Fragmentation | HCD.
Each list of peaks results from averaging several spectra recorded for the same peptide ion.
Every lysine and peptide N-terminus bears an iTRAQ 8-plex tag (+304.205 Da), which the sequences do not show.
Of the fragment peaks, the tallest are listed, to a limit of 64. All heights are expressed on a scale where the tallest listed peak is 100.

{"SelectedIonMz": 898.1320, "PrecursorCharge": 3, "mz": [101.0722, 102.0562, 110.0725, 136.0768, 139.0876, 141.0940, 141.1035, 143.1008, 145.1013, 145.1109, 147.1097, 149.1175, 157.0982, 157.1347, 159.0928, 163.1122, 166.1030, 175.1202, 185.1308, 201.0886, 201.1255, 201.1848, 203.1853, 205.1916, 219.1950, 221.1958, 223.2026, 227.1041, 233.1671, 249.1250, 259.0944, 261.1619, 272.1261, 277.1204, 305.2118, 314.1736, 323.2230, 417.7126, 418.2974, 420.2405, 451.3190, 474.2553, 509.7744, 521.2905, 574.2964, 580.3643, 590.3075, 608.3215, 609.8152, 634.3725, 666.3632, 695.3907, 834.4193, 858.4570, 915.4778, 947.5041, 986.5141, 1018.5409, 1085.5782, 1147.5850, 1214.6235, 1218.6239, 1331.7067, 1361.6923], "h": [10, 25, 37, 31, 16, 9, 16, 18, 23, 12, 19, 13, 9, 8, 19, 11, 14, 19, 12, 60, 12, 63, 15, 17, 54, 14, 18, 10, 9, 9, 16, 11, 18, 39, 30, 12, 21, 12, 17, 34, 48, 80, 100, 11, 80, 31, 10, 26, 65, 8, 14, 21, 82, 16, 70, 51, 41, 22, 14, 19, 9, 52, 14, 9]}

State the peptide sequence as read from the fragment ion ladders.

The neutral mass calculated from the precursor m/z 898.1320 and charge 3+ is 2691.374 Da.

The y ions, taken from the C-terminus, build up from water plus a proton (19.018):
y1 451.3190: +432.3012 = K(+304.21)
y2 580.3643: +129.0453 = E
y3 695.3907: +115.0264 = D
y4 858.4570: +163.0663 = Y
y5 915.4778: +57.0208 = G
y6 986.5141: +71.0363 = A
y7 1085.5782: +99.0641 = V
y8 1214.6235: +129.0453 = E
y9 1361.6923: +147.0688 = F
The gap from the last y ion to the whole peptide (MH+) is 1330.69, which corresponds to a stretch of undetermined residues

Take a proton (1.007) as the start and read the b series from the N-terminus:
b1 420.2405: +419.2332 = tentatively D, after taking off the terminal +304.21
b2 521.2905: +101.0500 = T
b3 608.3215: +87.0310 = S
b5 834.4193: +226.0978 = a gap that fits E + P (order open)
b6 947.5041: +113.0848 = L/I
b7 1018.5409: +71.0368 = A
b8 1147.5850: +129.0441 = E
b9 1218.6239: +71.0389 = A
b10 1331.7067: +113.0828 = L/I

So far the sequence reads (419.2332 Da)TS(226.0978 Da)LAEALFEVAGYDEK, with masses in place of the unread parts. L is written for L/I.

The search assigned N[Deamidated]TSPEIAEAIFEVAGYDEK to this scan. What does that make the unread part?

The gap of 419.2332 is [iTRAQ8plex]-N[Deamidated], calculated 419.232.
The gap of 226.0978 is PE, calculated 226.095.
Total: 2691.374 Da calculated, 2691.374 Da from the precursor.

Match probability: 0.99
Matched peaks: 102.06 imm E | 136.08 imm Y | 272.13 internal AEA | 305.21 intact tag | 314.17 internal EIA | 420.24 b(1) | 451.32 y(1) | 521.29 b(2) | 580.36 y(2) | 590.31 b(3)-18 | 608.32 b(3) | 695.39 y(3) | 834.42 b(5) | 858.46 y(4) | 915.48 y(5) | 947.50 b(6) | 986.51 y(6) | 1018.54 b(7) | 1085.58 y(7) | 1147.59 b(8) | 1214.62 y(8) | 1218.62 b(9) | 1331.71 b(10) | 1361.69 y(9)